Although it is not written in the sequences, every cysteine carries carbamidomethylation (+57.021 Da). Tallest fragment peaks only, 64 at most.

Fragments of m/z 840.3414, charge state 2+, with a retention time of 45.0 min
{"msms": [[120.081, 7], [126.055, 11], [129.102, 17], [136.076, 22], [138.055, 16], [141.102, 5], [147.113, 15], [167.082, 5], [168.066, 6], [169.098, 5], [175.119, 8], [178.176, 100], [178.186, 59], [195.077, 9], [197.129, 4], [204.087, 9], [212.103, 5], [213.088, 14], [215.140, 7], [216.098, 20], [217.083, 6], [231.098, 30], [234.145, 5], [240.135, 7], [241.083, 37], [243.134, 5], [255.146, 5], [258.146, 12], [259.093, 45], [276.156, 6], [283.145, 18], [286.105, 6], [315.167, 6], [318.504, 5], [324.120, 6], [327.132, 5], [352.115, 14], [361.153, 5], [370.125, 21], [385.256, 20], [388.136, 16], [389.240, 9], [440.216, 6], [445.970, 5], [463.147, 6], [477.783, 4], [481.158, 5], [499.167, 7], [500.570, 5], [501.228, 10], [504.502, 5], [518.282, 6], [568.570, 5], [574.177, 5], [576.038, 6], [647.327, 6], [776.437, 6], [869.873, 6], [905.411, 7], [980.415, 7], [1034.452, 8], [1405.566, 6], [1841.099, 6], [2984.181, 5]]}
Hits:
#1 EEEEEEEEEELEK (confidence 0.99)
Mods: none | Intensity explained: 32% | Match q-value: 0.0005 | Protein's organism: Mus musculus | Residues the ladder does not order: none
Annotation: 259.09 is b2, 241.08 is b2-H2O, 231.10 is a2, 370.13 is b3-H2O, 129.10 is y1-H2O, 388.14 is b3, 147.11 is y1, 258.15 is y2-H2O, 389.24 is y3, 1034.45 is y8, 905.41 is y7, 499.17 is b4-H2O, 518.28 is y4, 647.33 is y5, 276.16 is y2

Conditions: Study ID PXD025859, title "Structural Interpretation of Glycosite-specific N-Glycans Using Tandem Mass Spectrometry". Sample conditions: organism: Mus musculus; material: brain; treatment: fucosidase. The protease used was trypsin. Acquisition details: instrument Orbitrap Fusion Lumos, fragmentation HCD.